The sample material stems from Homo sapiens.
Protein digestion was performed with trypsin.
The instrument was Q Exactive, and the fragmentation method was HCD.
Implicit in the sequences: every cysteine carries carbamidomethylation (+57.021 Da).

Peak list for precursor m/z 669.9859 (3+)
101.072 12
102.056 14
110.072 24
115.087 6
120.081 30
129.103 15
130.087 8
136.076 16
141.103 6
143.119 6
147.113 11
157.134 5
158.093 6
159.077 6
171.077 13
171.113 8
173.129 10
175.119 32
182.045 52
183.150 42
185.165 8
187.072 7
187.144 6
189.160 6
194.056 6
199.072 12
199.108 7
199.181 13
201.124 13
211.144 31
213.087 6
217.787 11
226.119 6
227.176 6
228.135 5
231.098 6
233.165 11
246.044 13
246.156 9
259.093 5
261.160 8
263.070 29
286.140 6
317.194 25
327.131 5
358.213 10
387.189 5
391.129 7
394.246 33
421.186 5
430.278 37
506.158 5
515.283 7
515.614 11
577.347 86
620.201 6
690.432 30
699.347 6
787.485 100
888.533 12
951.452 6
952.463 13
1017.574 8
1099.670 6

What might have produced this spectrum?
DM[+15.9949]QDNK[+114.0429]EETPLFLAAR (confidence 99%)

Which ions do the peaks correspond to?
787.485 y7
577.347 y5
183.150 internal PL-CO
430.278 y4
394.246 y7(2+)
175.119 y1
211.144 internal PL
120.081 F immonium
690.432 y6
263.070 b2
317.194 y3
102.056 E immonium
199.072 b2-CH4SO
888.533 y8
101.072 Q immonium
233.165 internal LF-CO
358.213 internal PLF
246.156 y2
1017.574 y9
261.160 internal LF
171.113 internal TP-CO
199.108 internal TP
391.129 b3
231.098 internal ET
158.093 y1-NH3
620.201 b5
213.087 internal ET-H2O
327.131 b3-CH4SO
259.093 internal EE
506.158 b4

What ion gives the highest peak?
m/z 787.485 is due to y7, that is, the last 7 residues (PLFLAAR), charge 1+.

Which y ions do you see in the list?
y1, y2, y3, y4, y5, y6, y7, y8 and y9.